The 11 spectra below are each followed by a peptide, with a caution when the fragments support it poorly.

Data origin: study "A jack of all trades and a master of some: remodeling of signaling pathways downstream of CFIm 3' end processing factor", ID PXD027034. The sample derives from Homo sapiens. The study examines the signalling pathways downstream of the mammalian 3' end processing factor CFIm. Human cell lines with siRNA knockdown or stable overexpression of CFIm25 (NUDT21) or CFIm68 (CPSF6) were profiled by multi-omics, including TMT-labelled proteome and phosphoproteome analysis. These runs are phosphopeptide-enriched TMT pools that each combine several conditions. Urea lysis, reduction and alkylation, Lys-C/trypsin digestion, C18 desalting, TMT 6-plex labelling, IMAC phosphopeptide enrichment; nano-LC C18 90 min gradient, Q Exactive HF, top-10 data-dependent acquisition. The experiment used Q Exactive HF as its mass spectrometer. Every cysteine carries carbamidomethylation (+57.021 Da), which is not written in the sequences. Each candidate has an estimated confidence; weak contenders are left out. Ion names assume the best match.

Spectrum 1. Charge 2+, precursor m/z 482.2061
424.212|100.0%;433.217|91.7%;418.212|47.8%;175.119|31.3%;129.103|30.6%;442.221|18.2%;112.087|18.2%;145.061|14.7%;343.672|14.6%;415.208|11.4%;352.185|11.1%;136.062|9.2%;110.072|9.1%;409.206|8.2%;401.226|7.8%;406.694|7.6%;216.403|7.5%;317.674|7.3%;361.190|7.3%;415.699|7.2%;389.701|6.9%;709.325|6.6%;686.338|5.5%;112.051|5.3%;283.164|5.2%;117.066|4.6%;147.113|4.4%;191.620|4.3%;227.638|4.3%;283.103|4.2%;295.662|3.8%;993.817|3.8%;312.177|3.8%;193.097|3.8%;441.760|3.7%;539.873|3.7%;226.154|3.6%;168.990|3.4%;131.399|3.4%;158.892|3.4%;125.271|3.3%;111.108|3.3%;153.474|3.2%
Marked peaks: 112.087 = imm(R-NH3); 117.066 = a2; 145.061 = b2; 175.119 = y1; 283.164 = y4++; 317.674 = y5-H3PO4++; 361.190 = y6-H3PO4++; 389.701 = y7-H3PO4++; 401.226 = y3-NH3; 433.217 = p-H3PO4++
Hits:
1) SGSS(+79.97)FSRR (confidence 85%)
2) SGS(+79.97)SFSRR (confidence 10%)
Protein match: Phosphatidylinositol 4-phosphate 5-kinase type-1 alpha (PIP5K1A, Q99755)

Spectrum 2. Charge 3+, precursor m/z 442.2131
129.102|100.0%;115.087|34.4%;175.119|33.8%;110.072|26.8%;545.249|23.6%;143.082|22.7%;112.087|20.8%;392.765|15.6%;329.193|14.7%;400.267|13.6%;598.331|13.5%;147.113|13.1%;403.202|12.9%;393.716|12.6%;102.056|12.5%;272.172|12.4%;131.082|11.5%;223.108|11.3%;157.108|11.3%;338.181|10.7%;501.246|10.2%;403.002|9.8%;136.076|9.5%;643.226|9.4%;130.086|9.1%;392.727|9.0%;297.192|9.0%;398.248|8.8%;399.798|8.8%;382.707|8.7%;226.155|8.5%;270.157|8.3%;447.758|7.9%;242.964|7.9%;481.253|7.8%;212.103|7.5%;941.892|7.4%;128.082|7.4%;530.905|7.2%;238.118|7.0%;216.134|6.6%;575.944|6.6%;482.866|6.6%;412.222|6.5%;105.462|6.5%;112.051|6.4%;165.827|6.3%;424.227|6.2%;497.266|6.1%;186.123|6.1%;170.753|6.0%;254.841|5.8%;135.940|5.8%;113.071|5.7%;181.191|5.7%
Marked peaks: no assignments
Hits: unassigned

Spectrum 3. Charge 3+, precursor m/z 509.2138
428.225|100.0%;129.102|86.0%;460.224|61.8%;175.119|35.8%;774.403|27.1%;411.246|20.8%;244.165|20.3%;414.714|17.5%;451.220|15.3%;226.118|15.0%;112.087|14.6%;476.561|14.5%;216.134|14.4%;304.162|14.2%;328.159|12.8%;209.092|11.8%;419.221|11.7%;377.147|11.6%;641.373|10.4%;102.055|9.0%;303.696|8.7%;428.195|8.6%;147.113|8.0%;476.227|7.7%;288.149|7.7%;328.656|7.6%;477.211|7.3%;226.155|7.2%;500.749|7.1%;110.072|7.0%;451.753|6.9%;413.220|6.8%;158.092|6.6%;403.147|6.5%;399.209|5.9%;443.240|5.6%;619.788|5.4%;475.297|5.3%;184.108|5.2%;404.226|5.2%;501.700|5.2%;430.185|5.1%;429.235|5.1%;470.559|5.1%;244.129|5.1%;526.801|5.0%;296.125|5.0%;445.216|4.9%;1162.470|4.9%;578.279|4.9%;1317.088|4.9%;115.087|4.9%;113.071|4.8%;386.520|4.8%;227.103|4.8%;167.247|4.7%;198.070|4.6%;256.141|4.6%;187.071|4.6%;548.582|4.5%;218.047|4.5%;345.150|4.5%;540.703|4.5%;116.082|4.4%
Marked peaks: no assignments
Hits: not identified

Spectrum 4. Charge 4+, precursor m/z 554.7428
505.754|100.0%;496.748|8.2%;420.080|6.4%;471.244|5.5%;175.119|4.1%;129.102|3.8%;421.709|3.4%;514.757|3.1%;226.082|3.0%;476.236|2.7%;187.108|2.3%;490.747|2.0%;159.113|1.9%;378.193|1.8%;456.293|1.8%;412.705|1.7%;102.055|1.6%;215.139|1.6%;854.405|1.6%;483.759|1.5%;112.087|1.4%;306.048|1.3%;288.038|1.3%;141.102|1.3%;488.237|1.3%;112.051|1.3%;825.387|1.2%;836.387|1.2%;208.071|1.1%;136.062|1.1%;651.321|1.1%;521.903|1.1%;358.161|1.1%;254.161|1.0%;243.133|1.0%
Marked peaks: no assignments
Hits: unassigned

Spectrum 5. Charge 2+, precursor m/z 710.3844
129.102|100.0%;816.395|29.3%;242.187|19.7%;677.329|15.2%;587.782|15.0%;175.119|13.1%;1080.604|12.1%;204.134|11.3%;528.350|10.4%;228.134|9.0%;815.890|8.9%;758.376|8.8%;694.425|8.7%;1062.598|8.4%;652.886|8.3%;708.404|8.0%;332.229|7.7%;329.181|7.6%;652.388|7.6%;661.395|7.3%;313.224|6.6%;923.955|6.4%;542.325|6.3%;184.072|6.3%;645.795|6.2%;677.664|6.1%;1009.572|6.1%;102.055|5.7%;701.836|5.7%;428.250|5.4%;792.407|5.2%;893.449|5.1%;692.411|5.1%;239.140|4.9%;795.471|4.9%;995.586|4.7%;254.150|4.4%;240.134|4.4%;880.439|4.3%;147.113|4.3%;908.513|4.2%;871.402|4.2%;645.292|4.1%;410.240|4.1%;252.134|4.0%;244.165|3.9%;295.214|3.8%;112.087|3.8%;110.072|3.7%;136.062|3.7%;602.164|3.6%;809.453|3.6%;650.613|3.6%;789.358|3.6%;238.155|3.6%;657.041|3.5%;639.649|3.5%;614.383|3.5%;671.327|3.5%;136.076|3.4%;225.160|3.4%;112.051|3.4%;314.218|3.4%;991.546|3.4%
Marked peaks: no assignments
Hits: no peptide assigned

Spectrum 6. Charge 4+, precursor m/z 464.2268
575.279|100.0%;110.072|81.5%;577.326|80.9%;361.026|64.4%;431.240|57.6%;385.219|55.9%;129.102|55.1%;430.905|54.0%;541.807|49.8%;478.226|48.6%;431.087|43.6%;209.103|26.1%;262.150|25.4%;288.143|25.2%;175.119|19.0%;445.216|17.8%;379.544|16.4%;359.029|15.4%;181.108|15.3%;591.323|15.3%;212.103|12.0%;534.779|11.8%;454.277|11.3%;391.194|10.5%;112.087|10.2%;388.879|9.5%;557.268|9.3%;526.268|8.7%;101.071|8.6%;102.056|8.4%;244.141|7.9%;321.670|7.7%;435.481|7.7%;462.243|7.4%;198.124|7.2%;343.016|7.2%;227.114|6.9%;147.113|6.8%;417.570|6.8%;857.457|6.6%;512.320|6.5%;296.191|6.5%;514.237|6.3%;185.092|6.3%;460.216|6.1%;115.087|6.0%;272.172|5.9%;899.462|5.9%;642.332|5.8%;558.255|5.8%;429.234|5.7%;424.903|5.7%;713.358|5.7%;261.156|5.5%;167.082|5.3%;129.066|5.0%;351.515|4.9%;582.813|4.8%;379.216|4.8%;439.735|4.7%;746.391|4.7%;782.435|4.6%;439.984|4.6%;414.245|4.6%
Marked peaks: 102.056 = imm(E); 112.087 = imm(R-NH3); 175.119 = y1; 227.114 = b2-NH3; 244.141 = b2; 262.150 = y2; 288.143 = y5++; 321.670 = b6-H3PO4++; 391.194 = y3; 429.234 = b8-H3PO4++; 439.735 = p-H3PO4++++; 439.984 = p-H3PO4++++ M+1; 445.216 = b4; 460.216 = y4-H2O; 478.226 = y4; 514.237 = b5-H3PO4; 534.779 = b10-H3PO4++; 557.268 = y5-H2O; 558.255 = y5-NH3; 575.279 = y5; 591.323 = b11-H3PO4++; 642.332 = b6-H3PO4; 857.457 = b8-H3PO4; 899.462 = y8
Hits:
1) SRSNS(+79.97)KSKPNLPSESR (confidence 80%)
2) SRSNSKS(+79.97)KPNLPSESR (confidence 15%)
Protein match: Serine/arginine-rich splicing factor 4 (SRSF4, Q08170)

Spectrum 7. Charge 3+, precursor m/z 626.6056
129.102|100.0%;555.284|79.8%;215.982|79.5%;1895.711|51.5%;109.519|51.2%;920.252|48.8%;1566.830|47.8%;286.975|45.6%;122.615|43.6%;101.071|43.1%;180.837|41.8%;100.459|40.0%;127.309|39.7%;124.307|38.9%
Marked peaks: no assignments
Hits: unidentified

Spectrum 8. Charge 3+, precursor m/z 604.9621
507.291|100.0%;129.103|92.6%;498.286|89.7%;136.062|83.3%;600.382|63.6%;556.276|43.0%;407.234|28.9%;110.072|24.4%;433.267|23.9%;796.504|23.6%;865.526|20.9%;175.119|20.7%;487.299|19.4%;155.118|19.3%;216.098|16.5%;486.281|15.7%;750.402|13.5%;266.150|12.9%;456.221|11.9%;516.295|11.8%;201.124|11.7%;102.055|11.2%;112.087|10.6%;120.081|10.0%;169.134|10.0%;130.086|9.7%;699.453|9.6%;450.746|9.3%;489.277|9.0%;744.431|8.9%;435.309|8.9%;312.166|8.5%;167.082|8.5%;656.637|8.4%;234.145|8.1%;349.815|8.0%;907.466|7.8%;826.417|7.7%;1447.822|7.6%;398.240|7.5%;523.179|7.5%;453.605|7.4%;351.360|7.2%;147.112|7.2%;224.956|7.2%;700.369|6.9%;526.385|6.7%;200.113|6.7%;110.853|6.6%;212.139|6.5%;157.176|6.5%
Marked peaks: no assignments
Hits: no confident match

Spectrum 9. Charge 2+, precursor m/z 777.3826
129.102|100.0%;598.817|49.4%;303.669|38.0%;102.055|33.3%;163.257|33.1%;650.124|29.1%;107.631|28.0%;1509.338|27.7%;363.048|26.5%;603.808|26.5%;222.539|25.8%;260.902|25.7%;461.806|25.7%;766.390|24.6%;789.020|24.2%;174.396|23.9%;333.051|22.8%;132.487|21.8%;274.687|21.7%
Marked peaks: no assignments
Hits: none found

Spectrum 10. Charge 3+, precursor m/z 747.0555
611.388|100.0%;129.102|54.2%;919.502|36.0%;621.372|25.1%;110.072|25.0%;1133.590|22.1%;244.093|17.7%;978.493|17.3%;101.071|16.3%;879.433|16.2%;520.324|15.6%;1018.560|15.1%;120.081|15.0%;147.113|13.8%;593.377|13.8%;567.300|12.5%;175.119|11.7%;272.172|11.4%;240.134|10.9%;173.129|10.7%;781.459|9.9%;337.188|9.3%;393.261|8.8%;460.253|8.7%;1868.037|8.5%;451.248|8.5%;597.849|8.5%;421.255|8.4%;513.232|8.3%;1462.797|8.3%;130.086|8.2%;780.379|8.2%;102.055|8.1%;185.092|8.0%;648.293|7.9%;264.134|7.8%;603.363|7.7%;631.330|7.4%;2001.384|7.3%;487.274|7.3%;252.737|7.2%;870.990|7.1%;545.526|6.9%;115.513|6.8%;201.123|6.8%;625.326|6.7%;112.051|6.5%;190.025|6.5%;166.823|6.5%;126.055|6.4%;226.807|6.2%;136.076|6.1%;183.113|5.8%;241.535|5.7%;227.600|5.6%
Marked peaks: 101.071 = imm(Q); 110.072 = imm(H); 129.102 = y1-H2O; 130.086 = y1-NH3; 147.113 = y1; 173.129 = int(VT-CO); 183.113 = int(VT-H2O); 185.092 = int(PS); 201.123 = int(VT); 240.134 = int(PAA); 244.093 = int(DQ); 337.188 = int(PPAA); 393.261 = a4; 421.255 = b4; 451.248 = b9-H2O++; 460.253 = b9++; 513.232 = int(PSNVD); 520.324 = b5; 567.300 = b11++; 593.377 = a6; 603.363 = b6-H2O; 611.388 = y6; 621.372 = b6; 631.330 = b12++; 781.459 = y8-H3PO4; 879.433 = y8; 919.502 = b9; 978.493 = y9; 1018.560 = b10; 1133.590 = b11
Hits:
1) LGLHVTPSNVDQVST(+79.97)PPAAKK (confidence 90%)
2) LGLHVTPSNVDQVS(+79.97)TPPAAKK (confidence 10%)
Protein match: Bromodomain adjacent to zinc finger domain protein 1A (BAZ1A, Q9NRL2)

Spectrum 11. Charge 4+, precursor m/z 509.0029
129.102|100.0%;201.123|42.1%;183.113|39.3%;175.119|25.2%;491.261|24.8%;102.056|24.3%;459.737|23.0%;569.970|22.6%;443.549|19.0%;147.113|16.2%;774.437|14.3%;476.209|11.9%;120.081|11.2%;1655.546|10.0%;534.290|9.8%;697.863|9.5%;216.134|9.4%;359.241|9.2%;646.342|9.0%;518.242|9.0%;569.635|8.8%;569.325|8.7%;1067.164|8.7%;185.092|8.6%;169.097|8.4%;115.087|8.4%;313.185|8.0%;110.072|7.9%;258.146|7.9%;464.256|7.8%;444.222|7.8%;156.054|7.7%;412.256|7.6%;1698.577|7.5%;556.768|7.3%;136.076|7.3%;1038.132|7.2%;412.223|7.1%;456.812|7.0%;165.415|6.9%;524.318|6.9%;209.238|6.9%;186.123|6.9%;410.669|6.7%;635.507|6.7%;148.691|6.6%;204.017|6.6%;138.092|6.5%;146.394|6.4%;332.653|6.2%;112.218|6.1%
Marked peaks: no assignments
Hits: unknown